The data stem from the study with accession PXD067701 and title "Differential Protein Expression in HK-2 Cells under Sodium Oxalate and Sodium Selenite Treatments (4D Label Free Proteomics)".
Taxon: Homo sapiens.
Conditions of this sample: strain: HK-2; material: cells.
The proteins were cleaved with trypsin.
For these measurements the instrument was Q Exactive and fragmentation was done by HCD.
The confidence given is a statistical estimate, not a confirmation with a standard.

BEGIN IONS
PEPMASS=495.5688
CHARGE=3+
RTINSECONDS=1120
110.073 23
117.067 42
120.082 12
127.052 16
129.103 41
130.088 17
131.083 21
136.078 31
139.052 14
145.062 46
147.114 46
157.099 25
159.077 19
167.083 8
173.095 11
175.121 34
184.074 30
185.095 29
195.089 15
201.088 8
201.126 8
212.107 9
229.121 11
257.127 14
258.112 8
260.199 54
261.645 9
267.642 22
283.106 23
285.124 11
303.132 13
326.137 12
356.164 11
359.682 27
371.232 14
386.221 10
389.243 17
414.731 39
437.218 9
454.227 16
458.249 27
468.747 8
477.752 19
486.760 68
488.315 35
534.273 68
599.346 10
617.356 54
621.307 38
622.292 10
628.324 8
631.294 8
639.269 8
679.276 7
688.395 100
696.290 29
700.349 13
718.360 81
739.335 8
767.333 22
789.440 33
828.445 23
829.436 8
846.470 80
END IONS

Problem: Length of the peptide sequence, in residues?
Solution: It contains 14 residues.

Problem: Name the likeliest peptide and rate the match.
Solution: GHMQQGGAPSPFDR
Posterior probability: 99%

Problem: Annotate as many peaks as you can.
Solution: 175.121 -> y1, 437.218 -> y3, 534.273 -> y4, 267.642 -> y4 2+, 621.307 -> y5, 718.360 -> y6, 359.682 -> y6 2+, 195.089 -> b2, 326.137 -> b3, 639.269 -> b6, 696.290 -> b7, 767.333 -> b8, 700.349 -> y6-H2O, 679.276 -> b7-NH3, 739.335 -> a8, 110.073 -> imm(H), 120.082 -> imm(F)

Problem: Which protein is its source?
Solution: ATP-dependent 6-phosphofructokinase, platelet type (PFKP, Q01813), residues 670 to 683.

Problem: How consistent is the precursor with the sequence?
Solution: The calculated m/z comes out at 495.5615, for an error of +14.7 ppm.